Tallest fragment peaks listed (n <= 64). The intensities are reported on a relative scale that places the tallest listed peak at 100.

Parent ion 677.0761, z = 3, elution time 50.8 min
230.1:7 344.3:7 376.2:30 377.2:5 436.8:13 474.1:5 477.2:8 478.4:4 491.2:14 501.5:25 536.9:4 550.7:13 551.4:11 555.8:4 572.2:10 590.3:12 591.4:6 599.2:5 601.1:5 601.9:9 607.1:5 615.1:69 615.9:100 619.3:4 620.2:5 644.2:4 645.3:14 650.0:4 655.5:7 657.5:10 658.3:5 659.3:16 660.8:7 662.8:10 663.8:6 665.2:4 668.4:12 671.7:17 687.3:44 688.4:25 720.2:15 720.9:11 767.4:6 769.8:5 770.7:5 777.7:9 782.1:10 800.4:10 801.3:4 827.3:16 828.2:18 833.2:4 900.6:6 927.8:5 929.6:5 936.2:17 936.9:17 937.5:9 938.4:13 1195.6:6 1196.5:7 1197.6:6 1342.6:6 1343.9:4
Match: (tmt)-GK(tmt)VEEVELPVDK(tmt) [0.99]
Formula: C83[13C]12H160N17[15N]3O27
Calculated monoisotopic mass: 2028.2075 Da
Mass error: -0.5 ppm
Intensity explained: 45%
Cleavages seen: 8 of 11
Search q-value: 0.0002
Peak assignments: y1 +K(tmt) (376.2) | y2 +D (491.2) | y3 +V (590.3) | y4 +P (687.3) | y4++ (344.3) | y5 +L (800.4) | y6 +E (929.6) | b4++ (436.8) | b5++ +E (501.5) | b6++ +V (550.7) | b7++ +E (615.1) | b8 +L (1342.6) | b9++ +P (720.2) | b10++ +V (769.8) | b11++ +D (827.3) | y2-NH3 (474.1) | y3-H2O (572.2) | b8-H2O++ (662.8) | y1 M+1 (377.2) | y3 M+1 (591.4) | y4 M+1 (688.4) | y5 M+1 (801.3)

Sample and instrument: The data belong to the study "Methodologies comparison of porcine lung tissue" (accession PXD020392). Sample: Sus scrofa domesticus. Sample conditions: material: lung tissue; tmt mix: control and hydrogen sulfide inhalation lung samples; fraction: fraction 4. The enzyme used for digestion was trypsin. Setup: Orbitrap Fusion Lumos, CID. Low-resolution MS/MS; allow 0.5 m/z on fragment masses.